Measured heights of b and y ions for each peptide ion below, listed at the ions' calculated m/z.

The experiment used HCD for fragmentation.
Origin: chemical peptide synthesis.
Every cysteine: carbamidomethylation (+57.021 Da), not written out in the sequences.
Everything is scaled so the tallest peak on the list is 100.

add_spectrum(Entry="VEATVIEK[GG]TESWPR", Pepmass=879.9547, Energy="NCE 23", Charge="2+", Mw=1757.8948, peaks=[(175.119,6.0,"y1"),(229.118,14.0,"b2"),(272.172,95.0,"y2"),(300.155,17.0,"b3"),(401.203,22.0,"b4"),(458.251,28.0,"y3"),(500.271,36.0,"b5"),(545.283,30.0,"y4"),(613.356,21.0,"b6"),(630.323,12.0,"y9 2+"),(674.326,18.0,"y5"),(679.857,11.0,"y10 2+"),(730.381,24.0,"y11 2+"),(742.398,15.0,"b7"),(765.899,35.0,"y12 2+"),(775.373,41.0,"y6"),(830.420,7.0,"y13 2+"),(984.536,17.0,"b8"),(1017.511,44.0,"y7"),(1085.584,9.0,"b9"),(1146.554,94.0,"y8"),(1214.626,15.0,"b10"),(1259.638,100.0,"y9"),(1301.658,13.0,"b11"),(1358.706,23.0,"y10"),(1459.754,10.0,"y11"),(1487.738,26.0,"b12")])

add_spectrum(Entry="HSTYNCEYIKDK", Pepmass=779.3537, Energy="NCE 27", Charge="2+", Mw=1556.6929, peaks=[(147.113,6.0,"y1"),(225.098,100.0,"b2"),(262.140,52.0,"y2"),(390.235,46.0,"y3"),(489.209,16.0,"b4"),(503.319,13.0,"y4"),(603.252,15.0,"b5"),(666.382,14.0,"y5"),(706.301,59.0,"b11 2+"),(710.824,39.0,"y11 2+"),(892.325,24.0,"b7"),(955.455,17.0,"y7"),(1055.389,33.0,"b8"),(1069.498,20.0,"y8"),(1168.473,50.0,"b9"),(1232.562,21.0,"y9"),(1333.609,76.0,"y10"),(1420.641,61.0,"y11")])

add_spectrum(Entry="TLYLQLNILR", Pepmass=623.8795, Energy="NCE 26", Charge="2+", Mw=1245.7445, peaks=[(175.119,8.0,"y1"),(215.139,59.0,"b2"),(288.203,10.0,"y2"),(378.202,45.0,"b3"),(378.740,6.0,"y6 2+"),(401.287,6.0,"y3"),(435.282,5.0,"y7 2+"),(491.286,11.0,"b4"),(515.330,25.0,"y4"),(516.814,54.0,"y8 2+"),(573.356,4.0,"y9 2+"),(619.345,6.0,"b5"),(628.414,43.0,"y5"),(732.429,4.0,"b6"),(756.473,76.0,"y6"),(846.472,2.0,"b7"),(869.557,65.0,"y7"),(959.556,3.0,"b8"),(1032.620,100.0,"y8"),(1072.640,1.0,"b9")])

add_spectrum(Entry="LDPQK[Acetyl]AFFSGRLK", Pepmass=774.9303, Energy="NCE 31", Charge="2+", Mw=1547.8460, peaks=[(147.113,4.0,"y1"),(416.298,2.0,"y3"),(454.230,1.0,"b4"),(473.319,3.0,"y4"),(548.319,3.0,"y9 2+"),(560.352,7.0,"y5"),(612.348,4.0,"y10 2+"),(624.335,3.0,"b5"),(660.875,100.0,"y11 2+"),(695.372,3.0,"b6"),(707.420,12.0,"y6"),(718.388,6.0,"y12 2+"),(842.441,1.0,"b7"),(854.488,19.0,"y7"),(925.525,26.0,"y8"),(1095.631,20.0,"y9"),(1223.690,4.0,"y10"),(1320.742,5.0,"y11")])